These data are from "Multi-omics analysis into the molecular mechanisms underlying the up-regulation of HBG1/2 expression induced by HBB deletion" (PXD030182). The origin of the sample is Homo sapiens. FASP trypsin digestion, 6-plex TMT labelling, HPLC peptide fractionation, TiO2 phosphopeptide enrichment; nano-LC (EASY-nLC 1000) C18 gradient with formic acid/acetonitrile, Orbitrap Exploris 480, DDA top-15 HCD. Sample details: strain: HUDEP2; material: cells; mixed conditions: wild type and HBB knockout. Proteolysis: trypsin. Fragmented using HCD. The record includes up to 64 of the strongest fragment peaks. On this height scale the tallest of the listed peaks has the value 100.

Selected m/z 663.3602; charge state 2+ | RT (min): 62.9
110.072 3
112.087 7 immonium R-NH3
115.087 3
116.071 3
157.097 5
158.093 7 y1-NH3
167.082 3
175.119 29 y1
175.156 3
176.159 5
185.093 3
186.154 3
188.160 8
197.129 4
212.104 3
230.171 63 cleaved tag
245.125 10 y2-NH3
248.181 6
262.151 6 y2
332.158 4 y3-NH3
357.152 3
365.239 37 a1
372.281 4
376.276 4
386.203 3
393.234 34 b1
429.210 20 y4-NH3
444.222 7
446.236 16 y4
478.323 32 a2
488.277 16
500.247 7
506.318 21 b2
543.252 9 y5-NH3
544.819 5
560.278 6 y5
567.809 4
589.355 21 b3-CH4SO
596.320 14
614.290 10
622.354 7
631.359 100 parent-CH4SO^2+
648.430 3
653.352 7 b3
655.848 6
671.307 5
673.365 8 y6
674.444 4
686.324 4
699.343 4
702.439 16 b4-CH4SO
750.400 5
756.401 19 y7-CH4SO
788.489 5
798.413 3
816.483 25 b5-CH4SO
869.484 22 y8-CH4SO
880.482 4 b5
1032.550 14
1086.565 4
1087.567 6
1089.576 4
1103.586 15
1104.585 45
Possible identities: {"[+229.1629]-YIM[+15.9949]LNPSSR": "99%"}
Modified residues: a TMT 6/10/11-plex tag on the N-terminus and oxidation on M3 | Calculated mass: 1324.7012 Da | Share of listed intensity explained: 66% | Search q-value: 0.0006 | Protein match: DNA topoisomerase 1 (TOP1, P11387) | Species: Homo sapiens | Order not fixed by the main ion series: P6-S7